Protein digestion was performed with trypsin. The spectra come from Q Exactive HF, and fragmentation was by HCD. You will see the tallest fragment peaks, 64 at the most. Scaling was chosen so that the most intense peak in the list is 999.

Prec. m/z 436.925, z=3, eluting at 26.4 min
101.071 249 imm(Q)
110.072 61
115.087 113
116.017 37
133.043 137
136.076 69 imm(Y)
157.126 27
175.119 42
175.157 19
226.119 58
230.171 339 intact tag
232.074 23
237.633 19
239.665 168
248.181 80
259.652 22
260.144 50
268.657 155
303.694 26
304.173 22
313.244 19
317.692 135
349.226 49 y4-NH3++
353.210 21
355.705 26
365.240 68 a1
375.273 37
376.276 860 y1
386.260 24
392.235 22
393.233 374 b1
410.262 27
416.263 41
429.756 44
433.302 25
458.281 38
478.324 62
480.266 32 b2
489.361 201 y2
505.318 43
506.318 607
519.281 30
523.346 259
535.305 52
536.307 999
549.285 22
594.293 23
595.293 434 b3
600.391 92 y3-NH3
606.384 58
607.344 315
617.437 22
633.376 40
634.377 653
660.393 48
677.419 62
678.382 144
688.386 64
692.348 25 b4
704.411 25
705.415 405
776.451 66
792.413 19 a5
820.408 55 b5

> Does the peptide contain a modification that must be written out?
Yes. Modification list: a TMT 6/10/11-plex tag on the N-terminus and a TMT 6/10/11-plex tag on K7.

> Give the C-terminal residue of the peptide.
It is lysine (K).

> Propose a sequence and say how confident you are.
{"(+229.16)-YSDPQIK(+229.16)": "98%"}
Likely interfering peptide: (+229.16)-YIQAAC(+57.02)K(+229.16) (3+), giving b2 506.318, y2 536.307, y3 607.344, b3 634.377, y4 678.382, b4 705.415, b5 776.451